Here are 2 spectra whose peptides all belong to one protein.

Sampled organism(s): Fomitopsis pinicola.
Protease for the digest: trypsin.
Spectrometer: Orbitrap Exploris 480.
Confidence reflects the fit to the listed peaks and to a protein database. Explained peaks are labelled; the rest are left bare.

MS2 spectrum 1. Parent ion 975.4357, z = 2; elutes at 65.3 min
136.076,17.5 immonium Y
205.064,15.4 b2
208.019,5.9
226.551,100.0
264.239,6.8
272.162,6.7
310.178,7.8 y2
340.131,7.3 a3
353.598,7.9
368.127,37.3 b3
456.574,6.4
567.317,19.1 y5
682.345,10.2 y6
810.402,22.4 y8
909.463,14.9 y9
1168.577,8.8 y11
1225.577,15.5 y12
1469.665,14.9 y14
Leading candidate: M[+15.9949]GYLDEGC[+57.0215]VVGADGSLYK, probability 0.99

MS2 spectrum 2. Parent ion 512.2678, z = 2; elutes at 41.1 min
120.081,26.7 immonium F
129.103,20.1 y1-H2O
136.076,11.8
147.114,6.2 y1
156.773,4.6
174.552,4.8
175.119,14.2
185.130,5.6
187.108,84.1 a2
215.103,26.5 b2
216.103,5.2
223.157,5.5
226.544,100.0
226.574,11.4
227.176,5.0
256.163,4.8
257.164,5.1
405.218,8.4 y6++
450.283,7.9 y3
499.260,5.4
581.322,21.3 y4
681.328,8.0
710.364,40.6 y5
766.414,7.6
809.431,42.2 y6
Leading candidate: DVVEMFRK, probability 0.99

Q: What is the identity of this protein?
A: Phosphotransferase (FOMPIDRAFT_1023050, S8EAM8, Fomitopsis schrenkii).

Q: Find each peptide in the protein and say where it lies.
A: DVVEMFRK (205-212), MGYLDEGCVVGADGSLYK (423-440).

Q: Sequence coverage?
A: Residue count: 26 covered of 496 total (5%).